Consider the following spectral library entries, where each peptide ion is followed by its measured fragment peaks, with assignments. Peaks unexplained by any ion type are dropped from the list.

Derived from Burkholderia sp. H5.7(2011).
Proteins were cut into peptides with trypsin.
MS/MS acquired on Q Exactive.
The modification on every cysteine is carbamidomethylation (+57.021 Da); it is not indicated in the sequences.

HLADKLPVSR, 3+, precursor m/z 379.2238
```
	'84.081','25' [immonium K-NH3]
	'86.097','100' [immonium L/I]
	'110.071','37' [immonium H]
	'175.118','27' [y1]
	'223.155','21' [a2]
	'229.639','36' [y4++]
	'251.149','32' [b2]
	'262.151','4' [y2]
	'274.152','5' [b5-H2O++]
	'322.188','5' [b3]
	'330.695','16' [b6-H2O++]
	'339.702','4' [b6++]
	'344.197','5' [y3-NH3]
	'361.219','19' [y3]
	'437.214','16' [b4]
	'458.271','88' [y4]
	'565.310','12' [b5]
```
Confidence: 99%

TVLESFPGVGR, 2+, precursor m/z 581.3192
```
	'86.097','15' [immonium L/I]
	'120.081','3' [immonium F]
	'173.129','100' [a2]
	'175.119','6' [y1]
	'201.124','46' [b2]
	'217.134','9' [int FP-CO]
	'232.141','4' [y2]
	'243.146','3' [y5++]
	'245.130','3' [int FP]
	'312.155','4' [int LES-H2O]
	'314.210','2' [b3]
	'330.166','5' [int LES]
	'388.229','3' [y4]
	'468.257','6' [y5-NH3]
	'485.283','48' [y5]
	'632.352','15' [y6]
	'830.413','4' [y8-H2O]
	'848.427','37' [y8]
	'943.499','4' [y9-H2O]
	'961.512','64' [y9]
```
Confidence: 99%

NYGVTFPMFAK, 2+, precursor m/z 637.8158
```
	'120.081','29' [immonium F]
	'129.102','41' [y1-H2O]
	'130.086','6' [y1-NH3]
	'136.075','65' [immonium Y]
	'147.112','21' [y1]
	'201.124','8' [y2-NH3]
	'218.149','6' [y2]
	'229.100','8' [int PM]
	'250.118','100' [a2]
	'261.087','6' [b2-NH3]
	'278.113','59' [b2]
	'335.134','50' [b3]
	'365.217','22' [y3]
	'376.170','8' [int FPM]
	'593.311','73' [y5]
	'740.378','25' [y6]
	'841.428','44' [y7]
	'940.493','6' [y8]
	'997.512','51' [y9]
```
Confidence: 99%

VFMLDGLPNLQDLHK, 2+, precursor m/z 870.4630
```
	'120.081','14' [immonium F]
	'129.101','3' [y1-H2O]
	'147.113','3' [y1]
	'219.148','28' [a2]
	'247.143','56' [b2]
	'284.172','4' [y2]
	'286.139','11' [int LDG]
	'360.157','4' [int MLD]
	'378.184','19' [b3]
	'453.248','4' [int PNLQ]
	'482.762','3' [y8++]
	'507.226','6' [int FMLD]
	'512.284','4' [y4]
	'568.272','5' [int PNLQD]
	'640.343','3' [y5]
	'663.313','5' [b6]
	'867.457','4' [y7]
	'946.509','9' [y8-H2O]
	'947.497','5' [y8-NH3]
	'964.517','100' [y8]
	'1134.630','28' [y10]
	'1232.616','4' [y11-NH3]
	'1249.642','30' [y11]
	'1362.721','13' [y12]
```
Confidence: 99%

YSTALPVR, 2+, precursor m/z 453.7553
```
	'70.066','15' [immonium P]
	'72.081','23' [immonium V]
	'74.061','11' [immonium T]
	'86.097','43' [immonium L/I]
	'136.075','100' [immonium Y]
	'173.092','5' [int TA]
	'175.119','20' [y1]
	'223.107','27' [a2]
	'233.093','9' [b2-H2O]
	'251.103','9' [b2]
	'319.702','4' [y6-H2O++]
	'334.140','9' [b3-H2O]
	'354.214','18' [y3-NH3]
	'371.240','42' [y3]
	'484.321','24' [y4]
	'555.360','26' [y5]
	'656.410','38' [y6]
	'743.438','29' [y7]
```
Confidence: 99%

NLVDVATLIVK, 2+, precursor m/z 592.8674
```
	'84.081','5' [immonium K-NH3]
	'86.097','76' [immonium L/I]
	'88.040','13' [immonium D]
	'129.102','11' [y1-H2O]
	'147.113','7' [y1]
	'200.139','100' [a2]
	'228.134','47' [b2]
	'327.203','20' [b3]
	'442.227','5' [b4]
	'644.431','13' [y6]
	'743.499','10' [y7]
	'858.529','39' [y8]
	'957.596','41' [y9]
```
Confidence: 99%